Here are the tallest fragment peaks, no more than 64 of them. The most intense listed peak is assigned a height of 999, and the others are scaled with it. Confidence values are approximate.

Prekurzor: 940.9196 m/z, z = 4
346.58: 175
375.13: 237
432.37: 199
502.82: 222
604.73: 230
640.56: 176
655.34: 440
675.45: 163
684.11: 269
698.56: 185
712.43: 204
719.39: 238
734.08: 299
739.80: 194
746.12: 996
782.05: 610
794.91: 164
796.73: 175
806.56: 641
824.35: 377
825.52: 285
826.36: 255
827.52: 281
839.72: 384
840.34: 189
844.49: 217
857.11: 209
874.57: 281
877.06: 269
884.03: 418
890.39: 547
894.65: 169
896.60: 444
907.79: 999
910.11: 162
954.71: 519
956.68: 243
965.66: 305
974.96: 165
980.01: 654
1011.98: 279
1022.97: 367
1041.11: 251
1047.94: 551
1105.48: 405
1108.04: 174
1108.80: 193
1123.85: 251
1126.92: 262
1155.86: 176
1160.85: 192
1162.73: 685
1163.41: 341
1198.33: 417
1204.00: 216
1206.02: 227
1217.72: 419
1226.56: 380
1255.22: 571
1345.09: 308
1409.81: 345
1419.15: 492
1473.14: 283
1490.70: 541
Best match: ASAGHTVSITPDDGGADDWETDPDFVNDVSEKEQR
Estimated confidence: highly likely
Other possibilities: n/a
Molecular formula: C157H234N44O64
Theoretical neutral mass: 3759.6408 Da
Bonds covered: 11 of 34
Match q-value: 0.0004
Protein: Src substrate cortactin (CTTN, Q1RMR3)
Position in protein: 4-38
Marked peaks: 432.37 = y3; 655.34 = b14 2+; 684.11 = b15 2+; 719.39 = b16 2+; 782.05 = y13 2+; 824.35 = b9; 954.71 = y16 2+; 980.01 = y26 3+; 1047.94 = y17 2+; 1105.48 = y18 2+; 1162.73 = y19 2+; 1198.33 = y20 2+; 1206.02 = b24 2+; 1226.56 = y21 2+; 1255.22 = y22 2+

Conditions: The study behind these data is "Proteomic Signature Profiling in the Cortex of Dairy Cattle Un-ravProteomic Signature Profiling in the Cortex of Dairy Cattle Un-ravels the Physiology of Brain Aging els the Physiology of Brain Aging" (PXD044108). Taxon: Bos taurus. The sample: material: brain cortex; health: healthy; treatment: adult (7-12 years). Digestion of the proteins employed trypsin. Acquisition details: instrument LTQ Orbitrap, fragmentation CID. MS2 resolution: low (0.5 m/z tolerance).